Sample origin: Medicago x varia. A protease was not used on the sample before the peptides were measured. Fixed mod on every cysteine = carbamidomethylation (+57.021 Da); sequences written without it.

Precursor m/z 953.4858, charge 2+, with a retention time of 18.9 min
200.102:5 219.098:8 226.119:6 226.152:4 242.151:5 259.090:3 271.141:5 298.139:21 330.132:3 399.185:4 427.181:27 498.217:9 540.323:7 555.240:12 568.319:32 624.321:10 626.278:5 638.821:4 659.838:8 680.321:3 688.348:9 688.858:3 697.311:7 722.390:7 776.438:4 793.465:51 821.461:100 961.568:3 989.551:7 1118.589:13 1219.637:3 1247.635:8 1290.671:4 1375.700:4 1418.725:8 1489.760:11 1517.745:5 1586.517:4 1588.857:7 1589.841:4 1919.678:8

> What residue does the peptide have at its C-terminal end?
It is glutamate (E).

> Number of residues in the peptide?
Number of residues: 20.

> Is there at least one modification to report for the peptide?
None to report.

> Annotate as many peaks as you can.
- 200.102: internal-AGA
- 219.098: y2
- 226.119: internal-PQ
- 242.151: internal-AAV
- 259.090: internal-EE
- 271.141: internal-AGAA
- 298.139: internal-PAE
- 330.132: internal-AEE
- 427.181: internal-PAEE
- 498.217: internal-PAEEA
- 540.323: a5
- 555.240: internal-PAEEAG
- 568.319: b5
- 624.321: b12^2+
- 659.838: b13^2+
- 688.348: b14^2+
- 722.390: b7
- 793.465: a8
- 821.461: b8
- 989.551: b10
- 1118.589: b11
- 1219.637: a12
- 1247.635: b12
- 1375.700: b14
- 1517.745: b16

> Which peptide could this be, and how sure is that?
RVSPQPGVPAEEAGAAVAAE [firm, 99%]

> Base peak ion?
m/z: 821.461 | Ion: b8 | Description: the first 8 residues (RVSPQPGV), charge 1+

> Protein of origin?
Ribulose bisphosphate carboxylase large chain (rbcL, P04991, Medicago sativa), residues 41 to 60 (other genes whose proteins hold it: 8).

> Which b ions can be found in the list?
b5, b7, b8, b10, b11, b12, b13, b14 and b16.

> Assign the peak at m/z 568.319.
The ion b5 accounts for m/z 568.319: the first 5 residues (RVSPQ), charge 1+.